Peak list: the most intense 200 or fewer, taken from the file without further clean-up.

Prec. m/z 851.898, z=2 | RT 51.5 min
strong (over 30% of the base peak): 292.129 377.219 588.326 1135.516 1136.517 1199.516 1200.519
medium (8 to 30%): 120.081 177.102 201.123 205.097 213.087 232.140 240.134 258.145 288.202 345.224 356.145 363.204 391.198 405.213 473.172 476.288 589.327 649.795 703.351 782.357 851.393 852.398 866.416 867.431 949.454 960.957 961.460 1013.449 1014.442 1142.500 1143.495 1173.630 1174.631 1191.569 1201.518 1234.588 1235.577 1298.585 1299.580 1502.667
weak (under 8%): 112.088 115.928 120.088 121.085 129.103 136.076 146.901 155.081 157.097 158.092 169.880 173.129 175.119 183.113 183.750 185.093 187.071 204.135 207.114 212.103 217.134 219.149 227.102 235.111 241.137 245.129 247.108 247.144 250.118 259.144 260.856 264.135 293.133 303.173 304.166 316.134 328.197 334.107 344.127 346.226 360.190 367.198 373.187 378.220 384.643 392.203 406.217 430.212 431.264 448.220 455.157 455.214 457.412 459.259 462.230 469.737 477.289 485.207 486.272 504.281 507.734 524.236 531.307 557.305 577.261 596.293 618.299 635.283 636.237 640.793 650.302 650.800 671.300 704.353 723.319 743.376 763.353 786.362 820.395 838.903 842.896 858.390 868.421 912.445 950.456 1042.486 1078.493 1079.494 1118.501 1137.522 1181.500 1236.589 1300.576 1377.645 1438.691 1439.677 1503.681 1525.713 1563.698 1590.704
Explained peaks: 112.088 imm R-NH3, 120.081 imm F, 121.085 imm F M+1, 129.103 int. VG-CO, 136.076 imm Y, 157.097 int. VG, 158.092 y1-NH3, 173.129 a2, 175.119 y1, 177.102 int. GF-CO, 183.113 b2-H2O, 187.071 int. GE, 201.123 b2, 205.097 int. GF, 219.149 int. FV-CO, 232.140 y2, 240.134 b3-H2O, 241.137 b3-H2O M+1, 247.144 int. FV, 258.145 b3, 292.129 int. SGF, 293.133 int. SGF M+1, 304.166 int. GFV, 328.197 y3-NH3, 334.107 int. GEM[Oxidation], 345.224 y3, 346.226 y3 M+1, 377.219 a4, 378.220 a4 M+1, 391.198 int. SGFV, 392.203 int. SGFV M+1, 405.213 b4, 406.217 b4 M+1, 476.288 a5, 477.289 a5 M+1, 486.272 b5-H2O, 504.281 b5, 531.307 y4, 588.326 y5, 589.327 y5 M+1, 640.793 y11-H2O²⁺, 649.795 y11²⁺, 650.302 y11²⁺ M+1, 650.800 y11²⁺ M+2, 703.351 y6, 704.353 y6 M+1, 842.896 precursor-H2O²⁺, 866.416 y7, 949.454 y8-CH4SO, 950.456 y8-CH4SO M+1, 1013.449 y8, 1078.493 y9-CH4SO, 1079.494 y9-CH4SO M+1, 1135.516 y10-CH4SO, 1136.517 y10-CH4SO M+1, 1137.522 y10-CH4SO M+2, 1142.500 y9, 1143.495 y9 M+1, 1181.500 y10-H2O, 1199.516 y10, 1200.519 y10 M+1, 1201.518 y10 M+2, 1234.588 y11-CH4SO, 1298.585 y11, 1299.580 y11 M+1, 1300.576 y11 M+2, 1502.667 y13, 1503.681 y13 M+1, 1525.713 y14-CH4SO
Candidates, best first:
1) ISGFVGEM[Oxidation]YDGWLGR	very strong, 99%
PTMs: oxidation on M8 | Source protein: Lipase member H (LIPH, Q8WWY8) | Location: 159-173 | Precursor neutral mass: 1701.781 Da | Order not fixed by the main ion series: I1-S2

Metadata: This sample is of Homo sapiens origin. Peptide fragmentation: HCD.